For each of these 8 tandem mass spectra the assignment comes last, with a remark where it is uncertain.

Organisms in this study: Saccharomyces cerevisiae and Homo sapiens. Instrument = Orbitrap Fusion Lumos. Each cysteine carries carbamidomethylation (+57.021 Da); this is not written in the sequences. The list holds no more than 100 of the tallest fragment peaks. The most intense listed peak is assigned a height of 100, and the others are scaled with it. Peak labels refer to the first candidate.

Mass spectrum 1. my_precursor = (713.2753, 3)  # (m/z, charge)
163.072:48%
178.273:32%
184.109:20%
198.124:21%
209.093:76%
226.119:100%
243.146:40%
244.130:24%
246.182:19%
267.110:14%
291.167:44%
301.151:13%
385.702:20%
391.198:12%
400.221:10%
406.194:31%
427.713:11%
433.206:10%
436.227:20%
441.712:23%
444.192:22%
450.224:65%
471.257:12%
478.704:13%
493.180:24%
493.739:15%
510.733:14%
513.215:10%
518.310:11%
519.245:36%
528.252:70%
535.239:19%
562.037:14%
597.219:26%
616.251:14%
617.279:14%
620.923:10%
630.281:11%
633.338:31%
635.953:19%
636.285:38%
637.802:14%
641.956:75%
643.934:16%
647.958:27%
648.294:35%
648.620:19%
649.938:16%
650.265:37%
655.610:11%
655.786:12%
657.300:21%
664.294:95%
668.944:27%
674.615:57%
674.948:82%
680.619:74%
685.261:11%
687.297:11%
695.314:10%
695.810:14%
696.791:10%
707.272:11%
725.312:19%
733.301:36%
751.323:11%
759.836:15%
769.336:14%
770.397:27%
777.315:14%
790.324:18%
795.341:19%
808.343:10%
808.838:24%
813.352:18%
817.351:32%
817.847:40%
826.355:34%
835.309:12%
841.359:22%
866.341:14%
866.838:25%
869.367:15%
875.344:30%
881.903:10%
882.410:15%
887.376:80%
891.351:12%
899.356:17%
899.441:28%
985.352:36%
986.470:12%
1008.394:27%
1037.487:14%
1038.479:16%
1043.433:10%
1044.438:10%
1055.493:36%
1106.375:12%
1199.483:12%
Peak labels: 163.072 -> y2 | 226.119 -> b2-NH3 | 243.146 -> b2 | 244.130 -> int. DK | 267.110 -> int. HE | 291.167 -> y3 | 385.702 -> b6^2 | 391.198 -> int. KFD | 406.194 -> y4 | 441.712 -> b7-NH3^2 | 444.192 -> y9-H3PO4^2 | 450.224 -> b7^2 | 493.180 -> y9^2 | 493.739 -> b8^2 | 518.310 -> b4 | 528.252 -> b9-H3PO4^2 | 535.239 -> y5 | 633.338 -> b5 | 650.265 -> y6 | 680.619 -> prec-H3PO4^3 | 707.272 -> prec-H2O^3 | 733.301 -> y7-H3PO4 | 770.397 -> b6 | 790.324 -> y8-H3PO4 | 835.309 -> y15-H3PO4^2 | 875.344 -> b15-H3PO4^2 | 882.410 -> b7-NH3 | 887.376 -> y9-H3PO4 | 899.356 -> y16-H3PO4^2 | 899.441 -> b7 | 985.352 -> y9 | 986.470 -> b8 | 1055.493 -> b9-H3PO4
ID: NKKFDHESS[+79.9663]PGT[+79.9663]DEDKSG, very high, 98%
Molecular formula: C81H126N24O40P2; Calculated mass: 2136.8038 Da

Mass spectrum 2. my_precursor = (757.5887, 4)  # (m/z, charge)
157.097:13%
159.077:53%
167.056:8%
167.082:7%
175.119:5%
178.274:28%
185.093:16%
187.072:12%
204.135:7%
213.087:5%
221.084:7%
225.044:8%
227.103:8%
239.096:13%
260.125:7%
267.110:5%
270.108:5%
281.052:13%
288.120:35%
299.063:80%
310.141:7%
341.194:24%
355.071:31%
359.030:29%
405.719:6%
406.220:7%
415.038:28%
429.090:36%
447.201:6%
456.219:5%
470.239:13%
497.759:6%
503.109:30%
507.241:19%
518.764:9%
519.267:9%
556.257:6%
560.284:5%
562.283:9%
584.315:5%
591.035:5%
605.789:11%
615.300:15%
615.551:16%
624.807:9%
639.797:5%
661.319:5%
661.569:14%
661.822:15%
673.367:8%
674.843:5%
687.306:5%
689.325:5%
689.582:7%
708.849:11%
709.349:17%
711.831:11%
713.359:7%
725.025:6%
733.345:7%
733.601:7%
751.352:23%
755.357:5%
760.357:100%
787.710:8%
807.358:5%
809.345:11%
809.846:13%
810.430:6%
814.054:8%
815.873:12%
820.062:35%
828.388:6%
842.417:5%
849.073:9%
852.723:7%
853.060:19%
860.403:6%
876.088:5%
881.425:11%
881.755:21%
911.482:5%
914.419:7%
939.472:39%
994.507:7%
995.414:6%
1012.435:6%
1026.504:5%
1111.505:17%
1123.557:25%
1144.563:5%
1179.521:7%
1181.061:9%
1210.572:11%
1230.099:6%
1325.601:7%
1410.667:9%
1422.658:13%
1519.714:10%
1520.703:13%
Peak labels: 159.077 -> b2 | 204.135 -> y2 | 260.125 -> a3 | 270.108 -> b3-H2O | 288.120 -> b3 | 310.141 -> int. PPD | 341.194 -> y3 | 447.201 -> int. PPHD | 456.219 -> y4 | 507.241 -> b10-H2O^2 | 556.257 -> y10-H3PO4^2 | 560.284 -> int. PPHDI | 584.315 -> y5 | 605.789 -> y11-H3PO4^2 | 673.367 -> int. PPHDIL | 711.831 -> y13-H3PO4^2 | 713.359 -> y6 | 760.357 -> y14-H3PO4^2 | 809.345 -> y14^2 | 809.846 -> y14^2+i | 828.388 -> y7 | 852.723 -> y22^3 | 853.060 -> y22^3+i | 860.403 -> b16^2 | 1012.435 -> y9-H3PO4 | 1111.505 -> y10-H3PO4 | 1144.563 -> b11 | 1181.061 -> y21-H3PO4^2 | 1210.572 -> y11-H3PO4 | 1325.601 -> y12-H3PO4 | 1410.667 -> b13 | 1422.658 -> y13-H3PO4 | 1519.714 -> y14-H3PO4 | 1520.703 -> y14-H3PO4+i
ID: TGEPSPPHDILHEPPDVVS[+79.9663]DDEKDHGK, very high, 99%
Molecular formula: C126H192N35O50P; Calculated mass: 3026.3295 Da

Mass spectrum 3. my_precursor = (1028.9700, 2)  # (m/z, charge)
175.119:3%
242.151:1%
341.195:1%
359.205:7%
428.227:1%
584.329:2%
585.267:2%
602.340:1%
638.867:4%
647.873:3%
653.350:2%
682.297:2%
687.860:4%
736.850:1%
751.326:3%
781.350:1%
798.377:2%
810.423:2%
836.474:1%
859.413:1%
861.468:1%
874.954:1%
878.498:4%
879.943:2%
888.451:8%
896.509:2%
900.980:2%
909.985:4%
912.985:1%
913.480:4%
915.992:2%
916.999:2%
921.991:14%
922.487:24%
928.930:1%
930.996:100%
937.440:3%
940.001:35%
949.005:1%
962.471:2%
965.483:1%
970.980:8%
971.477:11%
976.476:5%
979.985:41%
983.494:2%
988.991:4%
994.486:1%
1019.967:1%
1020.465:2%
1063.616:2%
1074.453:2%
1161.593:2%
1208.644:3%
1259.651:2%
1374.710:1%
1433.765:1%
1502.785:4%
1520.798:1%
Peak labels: 175.119 -> y1 | 242.151 -> b2 | 341.195 -> y3-H2O | 359.205 -> y3 | 428.227 -> y4-H3PO4 | 584.329 -> y5-H3PO4 | 585.267 -> b5 | 687.860 -> y12-H3PO4^2 | 736.850 -> y12^2 | 751.326 -> y6-H3PO4 | 781.350 -> b7-NH3 | 798.377 -> b7 | 859.413 -> y15-H3PO4^2 | 965.483 -> b9-H2O | 976.476 -> y8-H3PO4 | 979.985 -> prec-H3PO4^2 | 983.494 -> b9 | 1019.967 -> prec-H2O^2 | 1020.465 -> prec-NH3^2 | 1074.453 -> y8 | 1161.593 -> y10-H3PO4 | 1208.644 -> b11 | 1374.710 -> y12-H3PO4 | 1433.765 -> b13-H3PO4
ID: IQNNDNVGKPKS[+79.9663]RS[+79.9663]PSR, high, 90%; IQNNDNVGKPKS[+79.9663]RSPS[+79.9663]R, very low, 5%
Localization is not certain.
Molecular formula: C77H135N29O33P2; Calculated mass: 2055.9252 Da

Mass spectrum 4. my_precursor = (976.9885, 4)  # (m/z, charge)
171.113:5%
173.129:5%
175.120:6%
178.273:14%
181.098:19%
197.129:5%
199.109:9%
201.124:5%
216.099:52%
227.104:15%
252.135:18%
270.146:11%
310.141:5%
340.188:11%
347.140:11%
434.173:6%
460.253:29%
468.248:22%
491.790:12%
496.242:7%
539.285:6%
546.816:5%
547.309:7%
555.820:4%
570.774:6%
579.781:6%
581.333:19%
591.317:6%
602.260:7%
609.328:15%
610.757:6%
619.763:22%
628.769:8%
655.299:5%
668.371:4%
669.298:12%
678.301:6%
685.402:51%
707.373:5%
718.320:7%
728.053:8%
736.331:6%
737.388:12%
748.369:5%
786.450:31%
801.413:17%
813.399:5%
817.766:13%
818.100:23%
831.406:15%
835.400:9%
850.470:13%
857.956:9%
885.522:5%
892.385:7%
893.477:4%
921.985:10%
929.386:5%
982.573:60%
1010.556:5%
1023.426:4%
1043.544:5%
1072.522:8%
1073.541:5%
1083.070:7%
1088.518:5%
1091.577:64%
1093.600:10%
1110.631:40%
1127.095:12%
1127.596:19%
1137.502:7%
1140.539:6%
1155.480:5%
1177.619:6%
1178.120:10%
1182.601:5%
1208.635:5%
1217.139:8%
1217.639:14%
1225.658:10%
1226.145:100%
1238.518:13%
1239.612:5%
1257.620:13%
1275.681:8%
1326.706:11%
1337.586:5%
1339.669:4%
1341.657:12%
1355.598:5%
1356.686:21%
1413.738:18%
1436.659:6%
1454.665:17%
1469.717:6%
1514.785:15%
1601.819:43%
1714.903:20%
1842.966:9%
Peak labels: 171.113 -> int. PT-CO | 173.129 -> int. TV-CO | 175.120 -> y1 | 181.098 -> int. PT-H2O | 197.129 -> int. VP | 199.109 -> int. PT | 201.124 -> int. TV | 216.099 -> b2 | 227.104 -> int. PE | 252.135 -> int. PTA-H2O | 270.146 -> int. PTA | 340.188 -> int. PEL | 347.140 -> b3 | 434.173 -> b4 | 460.253 -> y4 | 468.248 -> int. PELQ | 491.790 -> y9^2 | 496.242 -> int. PTAPE | 546.816 -> y10-H2O^2 | 547.309 -> y10-NH3^2 | 555.820 -> y10^2 | 579.781 -> b11-H3PO4^2 | 581.333 -> int. PELQI | 602.260 -> b6-H2O | 609.328 -> int. PTAPEL | 619.763 -> b11-H2O^2 | 628.769 -> b11^2 | 668.371 -> y6-NH3 | 669.298 -> b12-H2O^2 | 678.301 -> b12^2 | 685.402 -> y6 | 707.373 -> y13^2 | 728.053 -> y20^3 | 748.369 -> b7 | 786.450 -> y7 | 801.413 -> y15^2 | 817.766 -> y23^3 | 818.100 -> y23^3+i | 831.406 -> b8-H3PO4 | 857.956 -> y16^2 | 885.522 -> y8 | 921.985 -> y17^2 | 929.386 -> b8 | 982.573 -> y9 | 1083.070 -> y20-NH3^2 | 1091.577 -> y20^2 | 1093.600 -> y10-NH3 | 1110.631 -> y10 | 1127.095 -> y21^2 | 1127.596 -> y21^2+i | 1155.480 -> b10 | 1177.619 -> y22^2 | 1178.120 -> y22^2+i | 1208.635 -> y11-NH3 | 1217.139 -> y23-H2O^2 | 1217.639 -> y23-NH3^2 | 1225.658 -> y11 | 1226.145 -> y23^2 | 1238.518 -> b11-H2O | 1257.620 -> b12-H3PO4 | 1275.681 -> y24^2 | 1326.706 -> y12 | 1337.586 -> b12-H2O | 1355.598 -> b12 | 1356.686 -> b13-H3PO4 | 1413.738 -> y13 | 1436.659 -> b13-H2O | 1454.665 -> b13 | 1514.785 -> y14 | 1601.819 -> y15 | 1714.903 -> y16 | 1842.966 -> y17
ID: TNMSSVKT[+79.9663]PETVVPTAPELQISTSTDQPVTPKPTSR, low, 60%; TNMSS[+79.9663]VKTPETVVPTAPELQISTSTDQPVTPKPTSR, very low, 30%; TNMS[+79.9663]SVKTPETVVPTAPELQISTSTDQPVTPKPTSR, very low, 5%
Localization is not certain.

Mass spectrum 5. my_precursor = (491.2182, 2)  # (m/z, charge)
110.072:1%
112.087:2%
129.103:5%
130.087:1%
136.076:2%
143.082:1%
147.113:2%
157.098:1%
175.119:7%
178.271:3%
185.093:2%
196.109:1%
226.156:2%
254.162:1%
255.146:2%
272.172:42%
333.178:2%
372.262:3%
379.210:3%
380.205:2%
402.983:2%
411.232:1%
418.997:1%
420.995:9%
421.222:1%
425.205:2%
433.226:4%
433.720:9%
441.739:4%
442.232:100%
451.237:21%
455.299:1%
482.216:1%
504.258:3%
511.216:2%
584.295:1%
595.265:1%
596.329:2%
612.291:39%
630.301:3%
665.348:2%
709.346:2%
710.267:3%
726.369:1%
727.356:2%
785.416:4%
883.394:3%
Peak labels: nothing assigned
ID: no reliable match

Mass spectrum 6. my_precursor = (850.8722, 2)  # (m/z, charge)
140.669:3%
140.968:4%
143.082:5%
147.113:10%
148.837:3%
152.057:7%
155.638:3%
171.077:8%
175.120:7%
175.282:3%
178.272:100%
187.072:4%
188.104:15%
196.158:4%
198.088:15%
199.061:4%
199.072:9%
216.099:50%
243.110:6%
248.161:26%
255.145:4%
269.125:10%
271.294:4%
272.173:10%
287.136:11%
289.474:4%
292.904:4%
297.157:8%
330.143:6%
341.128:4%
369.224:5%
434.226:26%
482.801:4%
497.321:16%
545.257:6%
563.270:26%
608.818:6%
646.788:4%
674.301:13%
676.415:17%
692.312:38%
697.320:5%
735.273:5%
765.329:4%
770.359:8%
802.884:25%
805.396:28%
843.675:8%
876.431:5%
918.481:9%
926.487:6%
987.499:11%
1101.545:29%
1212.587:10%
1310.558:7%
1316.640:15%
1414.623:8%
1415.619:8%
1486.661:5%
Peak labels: 147.113 -> y1 | 187.072 -> int. EG | 188.104 -> a2 | 198.088 -> b2-H2O | 199.072 -> b2-NH3 | 216.099 -> b2 | 243.110 -> int. QN | 248.161 -> y2 | 269.125 -> b3-H2O | 287.136 -> b3 | 330.143 -> int. SQN | 434.226 -> y4 | 545.257 -> y5-H2O | 563.270 -> y5 | 674.301 -> y6-H2O | 692.312 -> y6 | 805.396 -> y7 | 918.481 -> y8 | 987.499 -> y9-H3PO4 | 1101.545 -> y10-H3PO4 | 1310.558 -> y11-NH3 | 1316.640 -> y12-H3PO4 | 1414.623 -> y12 | 1415.619 -> y12+i
ID: NTASQNS[+79.9663]ILEEGETK, very high, 99%
Molecular formula: C65H110N19O32P; Calculated mass: 1699.7302 Da

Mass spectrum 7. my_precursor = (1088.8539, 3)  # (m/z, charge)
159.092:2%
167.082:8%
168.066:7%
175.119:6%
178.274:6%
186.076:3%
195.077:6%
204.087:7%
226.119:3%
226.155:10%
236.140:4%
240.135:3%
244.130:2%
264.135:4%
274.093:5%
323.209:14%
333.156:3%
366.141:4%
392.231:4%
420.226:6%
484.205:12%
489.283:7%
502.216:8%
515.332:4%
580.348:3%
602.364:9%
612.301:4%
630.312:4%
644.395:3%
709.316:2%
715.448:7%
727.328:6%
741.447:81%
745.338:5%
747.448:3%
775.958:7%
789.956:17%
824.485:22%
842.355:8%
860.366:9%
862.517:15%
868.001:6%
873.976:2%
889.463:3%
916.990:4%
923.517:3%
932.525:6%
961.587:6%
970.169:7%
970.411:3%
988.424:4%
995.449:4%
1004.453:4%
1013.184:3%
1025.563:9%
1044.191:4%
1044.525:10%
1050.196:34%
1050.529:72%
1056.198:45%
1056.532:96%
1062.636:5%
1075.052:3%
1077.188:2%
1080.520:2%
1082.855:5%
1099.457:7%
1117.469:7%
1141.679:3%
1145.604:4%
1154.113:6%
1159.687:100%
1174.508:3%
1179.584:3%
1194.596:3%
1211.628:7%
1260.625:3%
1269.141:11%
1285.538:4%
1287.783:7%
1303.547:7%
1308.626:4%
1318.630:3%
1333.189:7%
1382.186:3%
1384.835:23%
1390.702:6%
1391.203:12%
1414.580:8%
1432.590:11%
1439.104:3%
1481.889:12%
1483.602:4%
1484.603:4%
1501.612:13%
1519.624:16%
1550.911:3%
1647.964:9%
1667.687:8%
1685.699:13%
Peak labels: 159.092 -> immonium W | 175.119 -> y1 | 226.155 -> int. PK | 244.130 -> int. KD | 323.209 -> int. PPK | 484.205 -> b4-H2O | 502.216 -> b4 | 515.332 -> y5 | 580.348 -> y11^2 | 602.364 -> y6 | 612.301 -> b5-H2O | 630.312 -> b5 | 644.395 -> y12^2 | 715.448 -> y7 | 727.328 -> b6-H2O | 741.447 -> y14^2 | 745.338 -> b6 | 775.958 -> y15-H3PO4^2 | 824.485 -> y16-H3PO4^2 | 842.355 -> b7-H2O | 860.366 -> b7 | 862.517 -> y8 | 868.001 -> y17-H3PO4^2 | 916.990 -> y17^2 | 932.525 -> y18-H3PO4^2 | 961.587 -> y9 | 970.411 -> b8-H2O | 988.424 -> b8 | 1004.453 -> b17-H3PO4^2 | 1025.563 -> y19-H3PO4^2 | 1056.198 -> prec-H3PO4^3 | 1056.532 -> prec-H3PO4^3+i | 1062.636 -> y10 | 1082.855 -> prec-H2O^3 | 1099.457 -> b9-H2O | 1117.469 -> b9 | 1141.679 -> y11-H2O | 1154.113 -> y21-H3PO4^2 | 1159.687 -> y11 | 1194.596 -> y21-NH3^2 | 1211.628 -> y22-H3PO4^2 | 1260.625 -> y22^2 | 1269.141 -> y23-H3PO4^2 | 1285.538 -> b10-H2O | 1287.783 -> y12 | 1303.547 -> b10 | 1333.189 -> y24-H3PO4^2 | 1382.186 -> y24^2 | 1384.835 -> y13 | 1390.702 -> y25-H3PO4^2 | 1391.203 -> y25-H3PO4^2+i | 1414.580 -> b11-H2O | 1432.590 -> b11 | 1481.889 -> y14 | 1501.612 -> b12-H2O | 1519.624 -> b12 | 1550.911 -> y15-H3PO4 | 1647.964 -> y16-H3PO4 | 1685.699 -> b14-H3PO4
ID: EEKDKDDQEWESPS[+79.9663]PPKPTVFISGVIAR, very high, 99%
Molecular formula: C141H219N36O51P; Calculated mass: 3263.5388 Da

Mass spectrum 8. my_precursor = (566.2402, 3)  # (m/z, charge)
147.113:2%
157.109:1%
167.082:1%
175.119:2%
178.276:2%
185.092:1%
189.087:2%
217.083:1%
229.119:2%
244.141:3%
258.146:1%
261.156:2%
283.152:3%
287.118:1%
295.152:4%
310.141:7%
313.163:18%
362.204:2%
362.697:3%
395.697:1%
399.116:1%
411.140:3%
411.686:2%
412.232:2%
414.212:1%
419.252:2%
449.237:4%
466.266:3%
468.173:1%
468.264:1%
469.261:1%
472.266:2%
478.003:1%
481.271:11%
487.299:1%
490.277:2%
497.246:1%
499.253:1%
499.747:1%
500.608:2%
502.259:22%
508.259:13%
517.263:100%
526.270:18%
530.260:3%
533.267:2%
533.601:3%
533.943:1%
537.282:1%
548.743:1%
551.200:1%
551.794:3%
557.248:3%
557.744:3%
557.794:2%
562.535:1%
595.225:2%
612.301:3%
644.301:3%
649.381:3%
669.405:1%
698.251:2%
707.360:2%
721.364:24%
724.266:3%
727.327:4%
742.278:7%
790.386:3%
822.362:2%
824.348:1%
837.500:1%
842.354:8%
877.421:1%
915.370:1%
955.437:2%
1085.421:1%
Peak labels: 147.113 -> y1 | 244.141 -> b2 | 261.156 -> y2 | 313.163 -> b3-H3PO4 | 362.204 -> y3 | 411.140 -> b3 | 414.212 -> b4-H3PO4 | 449.237 -> y4 | 595.225 -> b5-H2O | 612.301 -> y5 | 644.301 -> b6-H3PO4 | 724.266 -> b6-H2O | 727.327 -> y6 | 742.278 -> b6 | 824.348 -> y7-H2O | 842.354 -> y7 | 955.437 -> y8 | 1085.421 -> b9
ID: SRS[+79.9663]TTELDDYSTNK, moderate, 80%; S[+79.9663]RSTTELDDYSTNK, very low, 15%
Localization is not certain.